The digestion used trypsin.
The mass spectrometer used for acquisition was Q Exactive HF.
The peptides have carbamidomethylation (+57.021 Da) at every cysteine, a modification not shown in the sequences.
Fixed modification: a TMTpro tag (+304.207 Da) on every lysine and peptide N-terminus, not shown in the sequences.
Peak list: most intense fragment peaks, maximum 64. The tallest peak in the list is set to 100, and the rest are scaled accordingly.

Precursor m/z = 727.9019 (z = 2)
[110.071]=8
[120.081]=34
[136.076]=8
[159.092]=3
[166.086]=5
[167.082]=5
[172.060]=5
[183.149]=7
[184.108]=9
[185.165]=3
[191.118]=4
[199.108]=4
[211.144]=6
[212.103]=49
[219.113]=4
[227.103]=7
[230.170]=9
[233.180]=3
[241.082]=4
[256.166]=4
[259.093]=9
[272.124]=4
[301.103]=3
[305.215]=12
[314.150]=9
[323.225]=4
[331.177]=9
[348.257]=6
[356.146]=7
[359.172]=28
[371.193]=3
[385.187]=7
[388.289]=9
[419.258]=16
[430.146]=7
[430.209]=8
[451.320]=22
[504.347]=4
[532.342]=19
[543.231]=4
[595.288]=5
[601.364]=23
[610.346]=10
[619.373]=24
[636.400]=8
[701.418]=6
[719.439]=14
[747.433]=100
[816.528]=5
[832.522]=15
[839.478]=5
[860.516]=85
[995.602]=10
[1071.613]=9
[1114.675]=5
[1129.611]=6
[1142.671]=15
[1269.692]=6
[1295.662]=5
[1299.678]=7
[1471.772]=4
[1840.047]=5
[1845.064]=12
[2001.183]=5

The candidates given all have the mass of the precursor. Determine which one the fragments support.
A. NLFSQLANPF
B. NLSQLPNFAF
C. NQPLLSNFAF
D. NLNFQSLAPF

The answer is B.

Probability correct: 99%
Fragment assignments: 120.08 (imm. F); 166.09 (y1); 183.15 (internal LP-CO); 184.11 (internal PN-CO); 211.14 (internal LP); 212.10 (internal PN); 219.11 (y2-H2O); 305.22 (intact tag); 359.17 (internal PNF); 419.26 (b1); 430.21 (internal PNFA); 504.35 (a2); 532.34 (b2); 595.29 (y5); 601.36 (b3-H2O); 619.37 (b3); 719.44 (a4); 747.43 (b4); 832.52 (a5); 860.52 (b5); 1071.61 (b7)